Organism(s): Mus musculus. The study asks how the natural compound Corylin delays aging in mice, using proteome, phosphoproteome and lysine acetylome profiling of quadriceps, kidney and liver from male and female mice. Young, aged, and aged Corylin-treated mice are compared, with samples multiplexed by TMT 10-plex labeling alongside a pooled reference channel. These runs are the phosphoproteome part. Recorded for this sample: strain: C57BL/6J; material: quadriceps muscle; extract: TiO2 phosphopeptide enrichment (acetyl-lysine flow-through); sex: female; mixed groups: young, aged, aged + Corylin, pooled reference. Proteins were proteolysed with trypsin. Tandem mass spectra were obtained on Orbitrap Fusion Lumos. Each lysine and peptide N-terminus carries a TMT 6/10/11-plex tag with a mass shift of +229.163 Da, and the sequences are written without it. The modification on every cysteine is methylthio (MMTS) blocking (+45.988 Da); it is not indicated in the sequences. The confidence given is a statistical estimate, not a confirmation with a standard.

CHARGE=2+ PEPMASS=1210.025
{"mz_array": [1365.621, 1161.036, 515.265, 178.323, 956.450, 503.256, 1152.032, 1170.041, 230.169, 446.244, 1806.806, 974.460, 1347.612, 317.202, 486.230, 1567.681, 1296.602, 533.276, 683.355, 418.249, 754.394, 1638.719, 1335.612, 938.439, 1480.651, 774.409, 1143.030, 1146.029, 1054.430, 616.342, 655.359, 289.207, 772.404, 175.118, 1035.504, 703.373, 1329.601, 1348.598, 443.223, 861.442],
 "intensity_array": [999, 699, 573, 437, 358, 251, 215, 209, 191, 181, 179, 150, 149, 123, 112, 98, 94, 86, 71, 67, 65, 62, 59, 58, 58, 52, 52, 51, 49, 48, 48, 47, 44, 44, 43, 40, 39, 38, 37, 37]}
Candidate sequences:
* SQ(deam)SPAASDCSSSSSSASLPSSGR: almost certain
Modifications: deamidation on Q2; Monoisotopic mass: 2418.0478 Da; Intensity explained: 43%; Protein match: BAG family molecular chaperone regulator 3 (Bag3, Q9JLV1); Protein positions: 177-199; Precursor neutral mass: 2418.035 Da
Fragment assignments:
- b(3)-H2O, 515.265
- b(8)-H2O, 956.450
- y(5), 503.256
- intact tag, 230.169
- b(2), 446.244
- b(8), 974.460
- b(1), 317.202
- y(5)-NH3, 486.230
- y(14), 1296.602
- b(3), 533.276
- b(5)-H2O, 683.355
- a(2), 418.249
- b(6)-H2O, 754.394
- y(8), 774.409
- y(6), 616.342
- a(1), 289.207
- b(6), 772.404
- y(1), 175.118
- y(11), 1035.504
- y(7), 703.373
- y(9), 861.442